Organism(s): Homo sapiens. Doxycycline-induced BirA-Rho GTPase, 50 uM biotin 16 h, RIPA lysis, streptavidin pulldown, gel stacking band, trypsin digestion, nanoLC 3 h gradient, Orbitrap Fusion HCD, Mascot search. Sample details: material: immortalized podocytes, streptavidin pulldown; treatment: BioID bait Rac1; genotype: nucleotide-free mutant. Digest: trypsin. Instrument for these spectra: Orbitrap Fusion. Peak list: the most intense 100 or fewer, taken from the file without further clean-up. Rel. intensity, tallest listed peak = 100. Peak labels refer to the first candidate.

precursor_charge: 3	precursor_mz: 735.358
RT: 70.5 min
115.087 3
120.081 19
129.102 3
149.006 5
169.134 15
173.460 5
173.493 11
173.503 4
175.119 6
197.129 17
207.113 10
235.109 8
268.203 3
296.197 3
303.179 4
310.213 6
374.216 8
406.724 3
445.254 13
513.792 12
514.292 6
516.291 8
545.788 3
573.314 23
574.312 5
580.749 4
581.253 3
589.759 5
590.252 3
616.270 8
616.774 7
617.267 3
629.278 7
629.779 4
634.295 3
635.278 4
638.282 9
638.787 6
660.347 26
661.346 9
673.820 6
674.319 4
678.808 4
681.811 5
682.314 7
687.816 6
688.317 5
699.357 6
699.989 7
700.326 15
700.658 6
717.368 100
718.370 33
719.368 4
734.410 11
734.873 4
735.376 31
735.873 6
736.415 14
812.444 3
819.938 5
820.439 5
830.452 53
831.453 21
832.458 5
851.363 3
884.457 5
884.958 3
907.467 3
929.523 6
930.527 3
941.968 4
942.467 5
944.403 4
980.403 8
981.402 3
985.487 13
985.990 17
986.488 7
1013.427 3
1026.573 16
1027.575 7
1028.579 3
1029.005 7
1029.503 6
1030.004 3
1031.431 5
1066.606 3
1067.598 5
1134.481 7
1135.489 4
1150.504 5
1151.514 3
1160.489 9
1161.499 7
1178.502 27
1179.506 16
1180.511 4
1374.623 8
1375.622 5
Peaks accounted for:
175.119  y(1)+ +R
303.179  y(3)+ +AG
374.216  y(4)+ +A
445.254  y(5)+ +A
516.291  y(6)+ +A
573.314  y(7)+ +G
660.347  y(8)+ +S
717.368  y(9)+ +G
830.452  y(10)+ +L
929.523  y(11)+ +V
1026.573  y(12)+ +P
513.792  y(12)++
819.938  y(17)++
884.457  y(18)++ +E
941.968  y(19)++ +D
985.487  y(20)++ +S
1029.005  y(21)++ +S
235.109  b(2)+ +FS
851.363  b(7)+
980.403  b(8)+ +E
1178.502  b(10)+ +PT
589.759  b(10)++
638.282  b(11)++ +P
1374.623  b(12)+ +V
687.816  b(12)++
699.357  y(9)-H2O+
812.444  y(10)-H2O+
406.724  y(10)-H2O++
1160.489  b(10)-H2O+
580.749  b(10)-H2O++
629.278  b(11)-H2O++
678.808  b(12)-H2O++
207.113  a(2)+
1150.504  a(10)+
169.134  internal PV-CO
197.129  internal PV
310.213  internal PVL
120.081  immonium F
514.292  y(12)++ iso1
574.312  y(7)+ iso1
581.253  b(10)-H2O++ iso1
629.779  b(11)-H2O++ iso1
638.787  b(11)++ iso1
661.346  y(8)+ iso1
688.317  b(12)++ iso1
718.370  y(9)+ iso1
719.368  y(9)+ iso2
820.439  y(17)++ iso1
831.453  y(10)+ iso1
832.458  y(10)+ iso2
884.958  y(18)++ iso1
930.527  y(11)+ iso1
942.467  y(19)++ iso1
981.402  b(8)+ iso1
985.990  y(20)++ iso1
986.488  y(20)++ iso2
1027.575  y(12)+ iso1
1028.579  y(12)+ iso2
1029.503  y(21)++ iso1
1030.004  y(21)++ iso2
1151.514  a(10)+ iso1
1161.499  b(10)-H2O+ iso1
1179.506  b(10)+ iso1
1180.511  b(10)+ iso2
1375.622  b(12)+ iso1
Ranking:
  FSSDEEREPTPVLGSGAAAAGR (99%)
Matched intensity: 76%
Bond coverage: 18 of 21
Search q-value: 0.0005
Protein's organism: Homo sapiens
Observed mass: 2203.052 Da